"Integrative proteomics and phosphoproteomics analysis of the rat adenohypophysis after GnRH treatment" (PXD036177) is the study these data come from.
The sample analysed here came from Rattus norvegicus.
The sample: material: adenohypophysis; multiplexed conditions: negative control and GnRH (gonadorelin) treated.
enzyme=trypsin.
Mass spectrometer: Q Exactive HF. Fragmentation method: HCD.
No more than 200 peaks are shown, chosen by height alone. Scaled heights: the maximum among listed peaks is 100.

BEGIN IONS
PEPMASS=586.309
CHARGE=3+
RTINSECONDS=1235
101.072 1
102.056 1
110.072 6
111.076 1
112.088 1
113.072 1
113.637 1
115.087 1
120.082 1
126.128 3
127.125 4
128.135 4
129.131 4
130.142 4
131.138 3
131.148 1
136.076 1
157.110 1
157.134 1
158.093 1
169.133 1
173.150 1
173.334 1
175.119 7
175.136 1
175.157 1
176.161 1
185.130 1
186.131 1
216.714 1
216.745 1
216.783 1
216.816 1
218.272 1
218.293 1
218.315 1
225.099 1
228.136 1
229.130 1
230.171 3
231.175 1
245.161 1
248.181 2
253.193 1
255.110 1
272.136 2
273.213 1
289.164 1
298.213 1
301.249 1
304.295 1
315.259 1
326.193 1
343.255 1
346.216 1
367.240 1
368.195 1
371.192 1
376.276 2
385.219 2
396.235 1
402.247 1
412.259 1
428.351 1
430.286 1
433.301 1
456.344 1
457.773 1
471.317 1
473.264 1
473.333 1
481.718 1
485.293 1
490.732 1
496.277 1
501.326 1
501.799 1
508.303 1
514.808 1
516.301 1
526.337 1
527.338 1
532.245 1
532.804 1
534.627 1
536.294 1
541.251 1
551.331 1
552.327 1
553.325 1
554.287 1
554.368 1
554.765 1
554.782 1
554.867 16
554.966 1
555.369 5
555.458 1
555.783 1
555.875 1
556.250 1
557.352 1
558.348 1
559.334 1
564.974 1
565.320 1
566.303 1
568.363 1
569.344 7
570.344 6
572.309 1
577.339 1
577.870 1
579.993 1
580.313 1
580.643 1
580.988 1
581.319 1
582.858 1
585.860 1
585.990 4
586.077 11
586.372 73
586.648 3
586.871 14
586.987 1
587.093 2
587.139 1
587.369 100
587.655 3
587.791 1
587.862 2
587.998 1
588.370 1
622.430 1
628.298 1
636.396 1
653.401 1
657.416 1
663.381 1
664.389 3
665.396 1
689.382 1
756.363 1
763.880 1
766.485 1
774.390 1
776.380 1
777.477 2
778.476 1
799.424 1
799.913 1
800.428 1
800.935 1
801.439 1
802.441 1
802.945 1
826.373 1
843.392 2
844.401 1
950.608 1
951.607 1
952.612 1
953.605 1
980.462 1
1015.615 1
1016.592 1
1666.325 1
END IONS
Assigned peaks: 101.072: imm. Q, 110.072: imm. H, 111.076: imm. H+i, 112.088: imm. R-17, 126.128: tag reporter, 127.125: tag reporter, 128.135: tag reporter, 129.131: tag reporter, 130.142: tag reporter, 131.138: tag reporter, 131.148: tag reporter, 136.076: imm. Y, 157.110: y1-18, 158.093: y1-17, 175.119: y1, 230.171: whole tag, 231.175: whole tag+i, 430.286: b2, 457.773: b6^2, 473.333: a3, 481.718: y8-18^2, 490.732: y8^2, 501.326: b3, 565.320: b8^2, 580.313: p-18^3, 580.643: p-17^3, 628.298: y5, 636.396: a4, 664.389: b4, 665.396: b4+i, 756.363: y6, 777.477: b5, 778.476: b5+i, 826.373: y7-17, 843.392: y7, 844.401: y7+i, 980.462: y8
Candidates: {"(tmt)-SLAYIHSQGVC(cam)HR": 0.98}
Modified residues: a TMT 6/10/11-plex tag on the N-terminus and carbamidomethylation on C11
Formula: C73[13C]4H122N23[15N]O21S
Monoisotopic mass: 1755.9042 Da
Cleavages seen: 8 of 12
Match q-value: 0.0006
Source protein: Glycogen synthase kinase-3 alpha (Gsk3a, P18265)
Residues: 231-243
Taxon: Rattus norvegicus
Residues whose order the peaks leave open: S1-L2, G9-H12